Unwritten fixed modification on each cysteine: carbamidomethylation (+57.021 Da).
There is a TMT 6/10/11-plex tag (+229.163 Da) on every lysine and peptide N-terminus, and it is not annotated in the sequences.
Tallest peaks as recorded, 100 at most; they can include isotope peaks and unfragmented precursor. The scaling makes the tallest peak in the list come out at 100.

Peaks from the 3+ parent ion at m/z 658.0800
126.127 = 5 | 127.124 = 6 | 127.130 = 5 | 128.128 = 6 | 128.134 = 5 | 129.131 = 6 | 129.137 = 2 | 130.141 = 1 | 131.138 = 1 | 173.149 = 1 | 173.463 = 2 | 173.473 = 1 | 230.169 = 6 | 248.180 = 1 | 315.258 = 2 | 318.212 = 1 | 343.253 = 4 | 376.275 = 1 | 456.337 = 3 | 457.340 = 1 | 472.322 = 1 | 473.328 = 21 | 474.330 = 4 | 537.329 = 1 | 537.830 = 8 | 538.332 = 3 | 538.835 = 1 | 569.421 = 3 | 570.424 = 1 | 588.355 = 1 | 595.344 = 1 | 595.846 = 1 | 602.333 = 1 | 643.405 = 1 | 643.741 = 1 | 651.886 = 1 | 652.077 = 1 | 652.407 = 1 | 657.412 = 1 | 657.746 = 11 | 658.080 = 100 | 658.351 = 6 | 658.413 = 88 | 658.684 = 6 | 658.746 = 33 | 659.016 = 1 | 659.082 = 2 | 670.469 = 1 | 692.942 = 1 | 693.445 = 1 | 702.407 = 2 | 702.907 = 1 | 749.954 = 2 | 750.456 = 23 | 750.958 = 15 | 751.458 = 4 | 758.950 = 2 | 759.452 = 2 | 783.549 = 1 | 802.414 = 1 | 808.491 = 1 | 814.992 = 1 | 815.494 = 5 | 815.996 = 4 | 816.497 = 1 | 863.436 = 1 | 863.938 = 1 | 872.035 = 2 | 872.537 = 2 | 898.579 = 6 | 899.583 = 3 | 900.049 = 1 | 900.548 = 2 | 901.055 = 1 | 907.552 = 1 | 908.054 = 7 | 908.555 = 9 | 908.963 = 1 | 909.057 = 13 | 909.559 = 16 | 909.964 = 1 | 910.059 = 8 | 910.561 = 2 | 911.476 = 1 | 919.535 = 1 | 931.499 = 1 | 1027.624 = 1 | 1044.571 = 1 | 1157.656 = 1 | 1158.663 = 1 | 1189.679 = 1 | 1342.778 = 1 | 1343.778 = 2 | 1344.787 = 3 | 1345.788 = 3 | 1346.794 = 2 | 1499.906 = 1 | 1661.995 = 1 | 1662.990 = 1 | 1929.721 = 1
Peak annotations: 376.28 y1, 473.33 y2, 588.36 y3, 537.83 y5++, 1189.68 y6, 595.34 y6++, 651.89 y7++, 702.41 y8++, 758.95 y9++, 815.49 y10++, 343.25 b1, 456.34 b2, 569.42 b3, 670.47 b4, 783.55 b5, 898.58 b6, 1027.62 b7, 692.94 b8++, 1499.91 b9, 750.46 b9++, 749.95 y9-H2O++, 315.26 a1, 652.08 parent-H2O+++, 658.08 parent+++, 602.33 int. DEK, 230.17 intact tag, 126.13 reporter, 127.12 reporter, 127.13 reporter, 128.13 reporter, 128.13 reporter, 129.13 reporter, 129.14 reporter, 130.14 reporter, 131.14 reporter, 457.34 b2 M+1, 474.33 y2 M+1, 538.33 y5++ M+1, 538.84 y5++ M+2, 570.42 b3 M+1, 595.85 y6++ M+1, 652.41 parent-H2O+++ M+1, 658.41 parent+++ M+1, 658.75 parent+++ M+2, 659.08 parent+++ M+3, 693.45 b8++ M+1, 702.91 y8++ M+1, 750.96 b9++ M+1, 751.46 b9++ M+2, 759.45 y9++ M+1, 816.00 y10++ M+1, 816.50 y10++ M+2, 899.58 b6 M+1
Match: ILLTLDEKDPK, high
Molecular formula: C82[13C]12H161N16[15N]3O25
Calculated monoisotopic mass: 1971.2225 Da
Error: -2.2 ppm
Intensity explained: 77%
Cleavages seen: 10 of 10
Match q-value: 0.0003
Organism: Chaetomium thermophilum
Observed mass: 1971.218 Da
Order not shown by the fragments: none

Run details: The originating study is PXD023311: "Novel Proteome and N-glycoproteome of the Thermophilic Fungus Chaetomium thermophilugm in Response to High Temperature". Sample species: Thermochaetoides thermophila. Experimental condition: strain: CGMCC 3.17990; material: mycelium; medium: CCM medium; time: 3 days growth; temperature: 30, 50 and 55 °C mixed in one TMT set; fraction: 7. The digest was prepared with trypsin. Mass spectrometer: Q Exactive Plus. Fragmentation method: HCD.